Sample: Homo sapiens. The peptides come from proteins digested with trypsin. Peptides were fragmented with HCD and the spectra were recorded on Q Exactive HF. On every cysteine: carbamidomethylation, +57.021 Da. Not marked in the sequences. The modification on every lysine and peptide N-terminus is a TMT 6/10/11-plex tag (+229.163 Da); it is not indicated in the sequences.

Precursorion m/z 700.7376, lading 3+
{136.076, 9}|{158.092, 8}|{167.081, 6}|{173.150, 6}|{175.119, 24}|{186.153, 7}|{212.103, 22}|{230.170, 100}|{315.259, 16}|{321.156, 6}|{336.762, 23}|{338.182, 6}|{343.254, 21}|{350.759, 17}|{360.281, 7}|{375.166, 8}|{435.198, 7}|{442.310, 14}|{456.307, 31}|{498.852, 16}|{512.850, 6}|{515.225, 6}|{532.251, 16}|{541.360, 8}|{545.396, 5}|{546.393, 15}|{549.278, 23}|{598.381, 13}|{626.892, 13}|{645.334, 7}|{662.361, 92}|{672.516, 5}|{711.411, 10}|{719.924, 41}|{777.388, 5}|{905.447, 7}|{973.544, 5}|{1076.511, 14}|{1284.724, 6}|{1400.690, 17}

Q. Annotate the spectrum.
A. y1 +R at 175.119 | y2 +Y at 338.182 | y4 +PN at 549.278 | y5 +L at 662.361 | y6 +D at 777.388 | y8 +GA at 905.447 | y10 +GN at 1076.511 | y13 +PNL at 1400.690 | b1 +L at 343.254 | b2^2 +K at 350.759 | b4^2 +PN at 456.307 | b5^2 +L at 512.850 | b6^2 +G at 541.360 | b7^2 +N at 598.381 | b8^2 +G at 626.892 | b10^2 +AD at 719.924 | y1-NH3 at 158.092 | y2-NH3 at 321.156 | y3-NH3 at 435.198 | y4-NH3 at 532.251 | y5-NH3 at 645.334 | b10-NH3^2 at 711.411 | a1 at 315.259 | a2 at 672.516 | internal-PN at 212.103 | internal-PNY at 375.166 | imm. Y at 136.076 | cleaved tag at 230.170

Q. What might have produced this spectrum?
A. LKPNLGNGADLPNYR
Probability: 0.99

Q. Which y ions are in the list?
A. y1, y2, y4, y5, y6, y8, y10 and y13.

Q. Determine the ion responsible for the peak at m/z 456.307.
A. Ion: b4^2. m/z: 456.307. Corresponds to the first 4 residues (LKPN), charge 2+.